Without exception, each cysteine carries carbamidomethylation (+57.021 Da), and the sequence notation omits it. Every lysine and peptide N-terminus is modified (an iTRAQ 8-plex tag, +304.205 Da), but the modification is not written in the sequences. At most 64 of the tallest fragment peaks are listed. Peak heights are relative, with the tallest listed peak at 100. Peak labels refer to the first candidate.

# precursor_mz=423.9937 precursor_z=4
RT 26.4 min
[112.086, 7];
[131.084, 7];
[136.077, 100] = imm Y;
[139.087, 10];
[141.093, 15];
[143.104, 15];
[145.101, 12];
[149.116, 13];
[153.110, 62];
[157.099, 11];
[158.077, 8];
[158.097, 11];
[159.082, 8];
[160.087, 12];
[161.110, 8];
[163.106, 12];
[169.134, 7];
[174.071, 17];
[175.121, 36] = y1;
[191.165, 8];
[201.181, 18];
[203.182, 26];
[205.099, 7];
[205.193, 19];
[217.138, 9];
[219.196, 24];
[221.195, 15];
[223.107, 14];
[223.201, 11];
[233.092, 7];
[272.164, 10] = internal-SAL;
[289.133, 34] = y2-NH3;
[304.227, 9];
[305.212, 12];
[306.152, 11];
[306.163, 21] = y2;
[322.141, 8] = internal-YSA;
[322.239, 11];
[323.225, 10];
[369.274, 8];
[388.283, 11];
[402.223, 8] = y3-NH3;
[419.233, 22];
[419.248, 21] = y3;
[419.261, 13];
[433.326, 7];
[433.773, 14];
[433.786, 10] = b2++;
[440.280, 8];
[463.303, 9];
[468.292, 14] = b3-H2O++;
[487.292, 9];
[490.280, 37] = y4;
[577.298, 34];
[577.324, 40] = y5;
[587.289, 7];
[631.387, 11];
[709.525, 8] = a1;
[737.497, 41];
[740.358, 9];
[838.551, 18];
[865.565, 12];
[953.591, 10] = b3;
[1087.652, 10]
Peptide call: KESYSALMR, probability 99%
Modifications: only the fixed ones | Molecular formula: C60[13C]14H125N19[15N]2O21S | Theoretical neutral mass: 1691.9490 Da | Protein match: Plectin (PYGM, A0ABI7VTX6) | Location: 1041-1049 | Stretches of unproven order: K1-E2

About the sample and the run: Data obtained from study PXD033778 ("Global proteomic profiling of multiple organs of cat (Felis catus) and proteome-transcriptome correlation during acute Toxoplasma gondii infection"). The sample derives from Felis catus. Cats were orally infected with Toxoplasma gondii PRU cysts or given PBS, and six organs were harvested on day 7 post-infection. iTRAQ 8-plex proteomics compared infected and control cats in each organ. Sample conditions: time: 7 days post-infection. Digest: trypsin. Instrument of acquisition: TripleTOF 5600.